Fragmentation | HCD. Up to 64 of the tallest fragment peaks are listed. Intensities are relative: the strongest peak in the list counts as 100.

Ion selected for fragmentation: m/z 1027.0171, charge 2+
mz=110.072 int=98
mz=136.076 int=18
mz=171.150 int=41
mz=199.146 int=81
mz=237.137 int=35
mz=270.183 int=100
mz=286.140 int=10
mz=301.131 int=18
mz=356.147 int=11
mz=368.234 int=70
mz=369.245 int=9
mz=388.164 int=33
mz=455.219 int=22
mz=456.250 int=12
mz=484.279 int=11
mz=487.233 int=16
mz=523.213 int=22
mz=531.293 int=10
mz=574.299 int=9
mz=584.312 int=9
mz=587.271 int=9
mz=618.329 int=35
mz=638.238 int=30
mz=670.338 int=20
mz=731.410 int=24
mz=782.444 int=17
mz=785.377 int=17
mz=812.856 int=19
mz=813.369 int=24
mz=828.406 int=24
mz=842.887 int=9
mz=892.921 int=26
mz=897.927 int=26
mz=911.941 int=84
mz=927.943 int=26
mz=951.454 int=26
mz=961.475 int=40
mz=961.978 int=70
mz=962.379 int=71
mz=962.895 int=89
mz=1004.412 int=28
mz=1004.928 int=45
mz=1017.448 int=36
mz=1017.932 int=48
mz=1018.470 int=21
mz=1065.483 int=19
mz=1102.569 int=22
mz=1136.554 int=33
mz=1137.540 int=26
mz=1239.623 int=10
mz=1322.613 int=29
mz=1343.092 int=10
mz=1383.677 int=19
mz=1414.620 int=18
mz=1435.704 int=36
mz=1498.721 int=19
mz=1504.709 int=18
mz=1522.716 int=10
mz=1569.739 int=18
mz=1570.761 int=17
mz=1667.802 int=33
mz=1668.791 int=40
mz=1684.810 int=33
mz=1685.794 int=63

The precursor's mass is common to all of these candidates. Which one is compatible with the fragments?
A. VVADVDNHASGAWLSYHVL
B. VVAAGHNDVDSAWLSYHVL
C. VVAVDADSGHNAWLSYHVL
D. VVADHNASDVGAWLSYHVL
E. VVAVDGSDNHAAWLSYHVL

VVAVDADSGHNAWLSYHVL, option C. b and y ions matched in the spectrum: 19 for A, 16 for B, 26 for C, 16 for D and 20 for E.

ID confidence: high
Explained peaks: 110.072 [immonium H]; 136.076 [immonium Y]; 171.150 [a2]; 199.146 [b2]; 237.137 [int HV]; 270.183 [b3]; 286.140 [int AVD]; 301.131 [int YH]; 368.234 [y3]; 369.245 [b4]; 388.164 [int SYH]; 484.279 [b5]; 487.233 [int SYHV]; 531.293 [y4]; 618.329 [y5]; 670.338 [b7]; 731.410 [y6]; 785.377 [y14^2]; 842.887 [y15^2]; 911.941 [b17^2]; 927.943 [y17^2]; 951.454 [b10]; 961.475 [b18^2]; 961.978 [b18^2 M+1]; 1065.483 [b11]; 1102.569 [y9]; 1136.554 [b12]; 1239.623 [y10]; 1322.613 [b13]; 1383.677 [y12]; 1435.704 [b14]; 1498.721 [y13]; 1504.709 [b15-H2O]; 1522.716 [b15]; 1569.739 [y14]; 1667.802 [b16-H2O]; 1668.791 [b16-NH3]; 1685.794 [b16]